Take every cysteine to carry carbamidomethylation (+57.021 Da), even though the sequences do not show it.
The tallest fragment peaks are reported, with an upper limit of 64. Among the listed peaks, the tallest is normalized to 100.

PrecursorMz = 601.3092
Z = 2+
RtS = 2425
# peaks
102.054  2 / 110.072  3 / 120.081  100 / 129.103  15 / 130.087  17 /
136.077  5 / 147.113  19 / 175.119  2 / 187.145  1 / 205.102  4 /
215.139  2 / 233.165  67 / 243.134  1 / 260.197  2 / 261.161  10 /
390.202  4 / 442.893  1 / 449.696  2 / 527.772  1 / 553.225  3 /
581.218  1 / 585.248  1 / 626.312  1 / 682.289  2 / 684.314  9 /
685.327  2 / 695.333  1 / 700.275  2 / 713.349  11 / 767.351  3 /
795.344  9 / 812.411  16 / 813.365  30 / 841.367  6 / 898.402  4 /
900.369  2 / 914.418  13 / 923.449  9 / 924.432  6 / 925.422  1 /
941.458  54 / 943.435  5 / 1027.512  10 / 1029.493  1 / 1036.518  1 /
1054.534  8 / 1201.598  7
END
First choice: FIEVSNETIK with a sodium ion in place of a proton (+21.982 Da) (unlocalised) 0.90
From protein: Alkyl hydroperoxide reductase C (ahpC, A0A0B7GXQ1); Location: 24-33
Annotation: imm E (102.054); imm F (120.081); y1-H2O (129.103); y1-NH3 (130.087); y1 (147.113); int TI-CO (187.145); int TI (215.139); a2 (233.165); int IE (243.134); y2 (260.197); b2 (261.161); b3 (390.202); y9 2+ (527.772); y5 (626.312); y6-H2O (695.333); y6 (713.349); y7 (812.411); b7 (841.367); y8-H2O (923.449); y8-NH3 (924.432); y8 (941.458); y9-H2O (1036.518); y9 (1054.534)

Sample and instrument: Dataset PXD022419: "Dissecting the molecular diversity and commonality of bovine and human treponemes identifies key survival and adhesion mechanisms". Sample conditions: material: cell pellet. The proteins underwent trypsin digestion. Mass spectrometer: Q Exactive.